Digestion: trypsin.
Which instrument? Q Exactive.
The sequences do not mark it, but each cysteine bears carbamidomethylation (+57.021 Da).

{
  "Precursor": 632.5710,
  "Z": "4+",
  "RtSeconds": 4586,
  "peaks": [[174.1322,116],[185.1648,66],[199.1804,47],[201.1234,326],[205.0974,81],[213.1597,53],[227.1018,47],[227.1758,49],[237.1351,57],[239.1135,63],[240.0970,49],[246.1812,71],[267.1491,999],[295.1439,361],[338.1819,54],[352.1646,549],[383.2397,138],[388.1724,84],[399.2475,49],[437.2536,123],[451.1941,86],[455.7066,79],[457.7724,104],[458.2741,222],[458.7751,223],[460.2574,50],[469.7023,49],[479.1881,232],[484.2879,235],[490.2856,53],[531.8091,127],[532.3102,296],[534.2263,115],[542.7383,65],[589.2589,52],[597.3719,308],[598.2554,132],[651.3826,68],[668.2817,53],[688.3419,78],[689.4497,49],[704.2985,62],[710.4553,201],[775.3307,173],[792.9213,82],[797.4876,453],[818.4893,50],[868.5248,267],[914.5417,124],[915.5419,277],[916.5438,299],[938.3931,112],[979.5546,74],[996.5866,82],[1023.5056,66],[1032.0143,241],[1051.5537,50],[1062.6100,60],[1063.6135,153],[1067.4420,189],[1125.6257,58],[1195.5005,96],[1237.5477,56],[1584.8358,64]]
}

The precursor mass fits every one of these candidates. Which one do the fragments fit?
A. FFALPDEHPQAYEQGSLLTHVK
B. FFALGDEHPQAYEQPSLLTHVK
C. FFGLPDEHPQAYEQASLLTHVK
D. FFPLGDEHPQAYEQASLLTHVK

Option C: FFGLPDEHPQAYEQASLLTHVK.

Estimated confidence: secure
Marked peaks:
  246.1812 y2
  383.2397 y3
  484.2879 y4
  597.3719 y5
  710.4553 y6
  797.4876 y7
  399.2475 y7 2+
  868.5248 y8
  996.5866 y9
  1125.6257 y10
  1584.8358 y14
  792.9213 y14 2+
  1032.0143 y18 2+
  688.3419 y18 3+
  295.1439 b2
  352.1646 b3
  979.5546 y9-NH3
  490.2856 y9-NH3 2+
  1023.5056 y18-NH3 2+
  267.1491 a2
  199.1804 internal-LL-CO
  201.1234 internal-SL
  205.0974 internal-FG
  227.1758 internal-LL
  237.1351 internal-HV
  239.1135 internal-TH
  338.1819 internal-THV
  479.1881 internal-PDEH
  589.2589 internal-PQAYE
  704.2985 internal-PDEHPQ